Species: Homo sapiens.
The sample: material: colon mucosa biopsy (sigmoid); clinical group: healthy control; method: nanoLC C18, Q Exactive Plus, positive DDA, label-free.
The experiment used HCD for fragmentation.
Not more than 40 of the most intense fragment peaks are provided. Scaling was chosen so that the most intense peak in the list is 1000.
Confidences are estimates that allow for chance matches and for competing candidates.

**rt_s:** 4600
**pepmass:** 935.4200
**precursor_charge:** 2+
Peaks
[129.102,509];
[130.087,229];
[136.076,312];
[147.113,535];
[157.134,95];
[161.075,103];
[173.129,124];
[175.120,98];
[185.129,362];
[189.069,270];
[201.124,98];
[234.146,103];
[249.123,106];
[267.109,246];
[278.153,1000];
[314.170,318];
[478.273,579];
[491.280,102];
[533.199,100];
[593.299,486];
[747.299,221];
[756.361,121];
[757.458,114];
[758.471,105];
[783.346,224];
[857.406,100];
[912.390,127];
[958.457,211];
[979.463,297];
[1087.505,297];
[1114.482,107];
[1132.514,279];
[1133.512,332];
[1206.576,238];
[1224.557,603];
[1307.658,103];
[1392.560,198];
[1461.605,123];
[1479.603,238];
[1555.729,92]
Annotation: 129.102: y1-18, 130.087: y1-17, 136.076: imm. Y, 147.113: y1, 161.075: a2, 173.129: internal SI-28, 189.069: b2, 201.124: internal SI, 267.109: internal HE, 278.153: y2, 478.273: y4, 533.199: b6, 593.299: y5, 756.361: y6, 783.346: b8, 857.406: y7, 912.390: b9, 958.457: y8, 1087.505: y9, 1114.482: b11, 1224.557: y10, 1392.560: b13, 1461.605: b14-18, 1479.603: b14
First choice: GMESAGIHETTYN(deam)SIMK 99%
Elemental formula: C78H124N20O29S2
Calculated monoisotopic mass: 1868.8285 Da
Bond coverage: 12 of 16
Observed mass: 1868.825 Da
Stretches of unproven order: G1-M2, E3-G6